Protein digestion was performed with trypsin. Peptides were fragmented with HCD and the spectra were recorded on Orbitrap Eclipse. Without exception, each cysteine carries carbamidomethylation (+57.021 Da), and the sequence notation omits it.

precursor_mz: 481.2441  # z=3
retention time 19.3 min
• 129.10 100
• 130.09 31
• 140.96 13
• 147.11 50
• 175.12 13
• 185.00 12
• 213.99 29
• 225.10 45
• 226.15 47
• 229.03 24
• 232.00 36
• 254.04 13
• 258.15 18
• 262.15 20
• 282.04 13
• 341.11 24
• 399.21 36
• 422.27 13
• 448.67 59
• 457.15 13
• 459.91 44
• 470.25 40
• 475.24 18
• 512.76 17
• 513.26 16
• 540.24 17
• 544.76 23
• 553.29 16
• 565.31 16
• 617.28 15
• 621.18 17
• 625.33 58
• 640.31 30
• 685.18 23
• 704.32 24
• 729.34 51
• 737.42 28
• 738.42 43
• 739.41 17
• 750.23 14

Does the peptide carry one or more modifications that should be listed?
Yes. Present: oxidation on M10.

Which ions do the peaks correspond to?
175.12 is y1 +R | 262.15 is y2 +S | 399.21 is y3 +H | 470.25 is y4 +A | 617.28 is y5 +M[+15.9949] | 704.32 is y6 +S | 544.76 is y10^2 | 625.33 is b7 | 738.42 is b8 +L | 553.29 is y5-CH4SO | 513.26 is b11-H2O^2 | 459.91 is prec-CH4SO^3 | 475.24 is prec-H2O^3

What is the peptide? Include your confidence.
AGPKPSSLSM[+15.9949]AHSR (0.99)

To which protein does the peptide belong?
Protein bassoon (BSN, Q9UPA5), residues 3479 to 3492.

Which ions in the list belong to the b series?
b7 and b8.